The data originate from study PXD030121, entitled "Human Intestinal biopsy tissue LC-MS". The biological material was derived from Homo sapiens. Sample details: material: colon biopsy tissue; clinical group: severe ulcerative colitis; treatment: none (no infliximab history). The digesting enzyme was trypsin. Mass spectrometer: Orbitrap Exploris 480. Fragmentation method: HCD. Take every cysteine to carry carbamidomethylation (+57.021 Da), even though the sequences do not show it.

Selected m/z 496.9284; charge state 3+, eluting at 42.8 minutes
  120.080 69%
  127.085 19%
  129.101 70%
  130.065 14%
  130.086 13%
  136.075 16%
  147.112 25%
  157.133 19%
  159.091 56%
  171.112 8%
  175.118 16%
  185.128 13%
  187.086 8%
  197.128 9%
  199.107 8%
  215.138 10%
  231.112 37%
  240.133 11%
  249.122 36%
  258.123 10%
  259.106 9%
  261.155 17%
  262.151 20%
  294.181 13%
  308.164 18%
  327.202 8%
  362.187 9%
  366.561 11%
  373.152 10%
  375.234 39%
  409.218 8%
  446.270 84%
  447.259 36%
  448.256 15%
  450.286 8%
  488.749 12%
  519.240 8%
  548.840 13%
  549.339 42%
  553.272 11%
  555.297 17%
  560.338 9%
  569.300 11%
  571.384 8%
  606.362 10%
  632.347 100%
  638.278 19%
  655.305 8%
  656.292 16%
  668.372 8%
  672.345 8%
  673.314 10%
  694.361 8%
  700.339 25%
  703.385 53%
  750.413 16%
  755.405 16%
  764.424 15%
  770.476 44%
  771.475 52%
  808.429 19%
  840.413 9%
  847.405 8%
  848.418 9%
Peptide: EKDEK[Carbamyl]IAWALSR (0.85); or EK[Carbamyl]DEKIAWALSR (0.05)
PTMs: carbamylation on K5; Calculated monoisotopic mass: 1487.7732 Da; Explained intensity: 33%; Bonds covered: 7 of 11; Protein match: Lactoylglutathione lyase (GLO1, Q04760); Protein positions: 84-95
Peak annotations (first sequence): 159.091 [immonium W], 175.118 [y1], 240.133 [b2-H2O], 262.151 [y2], 308.164 [y5-NH3^2+], 375.234 [y3], 446.270 [y4], 632.347 [y5], 655.305 [b5-H2O], 656.292 [b5-NH3], 673.314 [b5], 703.385 [y6], 840.413 [b7-NH3]